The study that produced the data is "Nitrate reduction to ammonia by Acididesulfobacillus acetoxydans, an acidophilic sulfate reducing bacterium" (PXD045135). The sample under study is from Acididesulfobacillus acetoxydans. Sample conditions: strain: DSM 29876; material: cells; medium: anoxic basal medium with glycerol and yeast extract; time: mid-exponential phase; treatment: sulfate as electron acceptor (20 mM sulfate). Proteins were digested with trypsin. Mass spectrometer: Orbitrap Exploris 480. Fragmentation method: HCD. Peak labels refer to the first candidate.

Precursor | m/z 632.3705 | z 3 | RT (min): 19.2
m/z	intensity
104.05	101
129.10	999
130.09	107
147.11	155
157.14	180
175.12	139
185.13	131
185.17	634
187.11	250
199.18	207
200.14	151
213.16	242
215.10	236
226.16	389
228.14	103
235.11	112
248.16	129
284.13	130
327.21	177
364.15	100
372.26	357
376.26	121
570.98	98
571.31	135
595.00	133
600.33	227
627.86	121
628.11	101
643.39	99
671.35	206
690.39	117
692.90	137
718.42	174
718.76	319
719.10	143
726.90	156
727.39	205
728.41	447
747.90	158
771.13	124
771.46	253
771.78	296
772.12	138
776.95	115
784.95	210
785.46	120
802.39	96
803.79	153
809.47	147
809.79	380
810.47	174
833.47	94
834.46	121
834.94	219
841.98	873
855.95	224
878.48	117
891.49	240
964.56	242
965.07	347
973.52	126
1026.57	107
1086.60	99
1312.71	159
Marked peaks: y1-H2O = 129.10, y1-NH3 = 130.09, y1 = 147.11, a2 = 185.17, b2 = 213.16, b3 = 327.21, int EAY = 364.15, y3 = 372.26, y5 = 643.39, y11^2 = 692.90, y12^2 = 728.41, y13^2 = 784.95, y14-NH3^2 = 833.47, y14^2 = 841.98
Call: LVNIAIEAYKHRDPKK
ID confidence: firm, 99%
Modifications: none | Formula: C86H143N25O23 | Monoisotopic mass: 1894.0789 Da | Precursor mass error: +5.7 ppm | Matched intensity: 35% | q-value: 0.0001 | From protein: Carbon monoxide dehydrogenase (DEACI_1305, A0A8S0WZ83) | Location: 399-414 | Measured neutral mass: 1894.090 Da | Order taken from the database: L1-V2, I6-H11, R12-D13, P14-K15